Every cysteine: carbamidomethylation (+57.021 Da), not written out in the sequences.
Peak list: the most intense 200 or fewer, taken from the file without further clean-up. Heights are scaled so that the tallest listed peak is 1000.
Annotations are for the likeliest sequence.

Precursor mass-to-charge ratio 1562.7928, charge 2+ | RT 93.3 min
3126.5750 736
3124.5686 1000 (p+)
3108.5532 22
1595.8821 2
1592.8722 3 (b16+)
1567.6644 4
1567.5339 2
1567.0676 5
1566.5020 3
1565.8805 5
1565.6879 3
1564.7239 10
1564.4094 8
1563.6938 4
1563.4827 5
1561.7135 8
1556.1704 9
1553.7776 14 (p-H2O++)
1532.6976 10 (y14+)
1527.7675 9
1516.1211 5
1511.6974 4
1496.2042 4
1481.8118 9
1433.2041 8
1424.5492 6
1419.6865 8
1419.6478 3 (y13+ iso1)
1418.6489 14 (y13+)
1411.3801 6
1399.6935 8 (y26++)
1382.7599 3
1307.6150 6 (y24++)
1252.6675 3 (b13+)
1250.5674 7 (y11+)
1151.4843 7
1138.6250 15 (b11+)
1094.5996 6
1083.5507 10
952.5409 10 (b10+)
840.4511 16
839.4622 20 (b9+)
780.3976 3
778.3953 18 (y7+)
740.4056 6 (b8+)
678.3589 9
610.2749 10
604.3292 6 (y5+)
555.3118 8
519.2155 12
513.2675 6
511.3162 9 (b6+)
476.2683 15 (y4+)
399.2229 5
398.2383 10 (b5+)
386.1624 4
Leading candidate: GGIVAIDNVLWGGQVINPAEDDISSQTIDK (prob. 60%); alternatively something unlisted (prob. 40%)
Observed mass: 3123.571 Da

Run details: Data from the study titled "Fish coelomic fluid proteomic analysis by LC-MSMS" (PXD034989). Proteolysis was carried out with trypsin. Acquired on timsTOF Pro.